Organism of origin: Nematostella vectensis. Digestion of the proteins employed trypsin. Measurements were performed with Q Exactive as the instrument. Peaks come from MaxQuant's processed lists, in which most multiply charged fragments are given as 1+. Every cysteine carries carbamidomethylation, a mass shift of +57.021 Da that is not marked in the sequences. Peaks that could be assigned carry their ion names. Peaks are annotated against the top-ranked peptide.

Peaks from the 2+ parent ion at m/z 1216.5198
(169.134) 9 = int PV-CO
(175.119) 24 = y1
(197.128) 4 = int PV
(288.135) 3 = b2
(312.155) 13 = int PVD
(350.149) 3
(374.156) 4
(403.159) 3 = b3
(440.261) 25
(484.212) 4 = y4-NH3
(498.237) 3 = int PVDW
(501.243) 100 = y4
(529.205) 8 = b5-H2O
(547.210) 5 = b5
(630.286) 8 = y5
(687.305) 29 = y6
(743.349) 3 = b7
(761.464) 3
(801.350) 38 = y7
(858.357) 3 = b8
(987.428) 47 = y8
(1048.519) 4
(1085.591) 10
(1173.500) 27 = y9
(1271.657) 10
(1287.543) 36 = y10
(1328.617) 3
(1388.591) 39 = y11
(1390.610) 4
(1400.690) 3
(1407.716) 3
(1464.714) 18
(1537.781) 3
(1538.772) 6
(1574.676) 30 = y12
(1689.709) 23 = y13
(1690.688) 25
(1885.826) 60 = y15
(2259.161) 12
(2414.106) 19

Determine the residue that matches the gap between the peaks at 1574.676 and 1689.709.
Measured gap 115.033 versus residue mass 115.027: a match to aspartate (D).

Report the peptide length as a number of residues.
It has 20 residues.

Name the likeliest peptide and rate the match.
WTDGSPVDWTNWWNGEPNDR
Probability: 99%

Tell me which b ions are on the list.
b2, b3, b5, b7 and b8.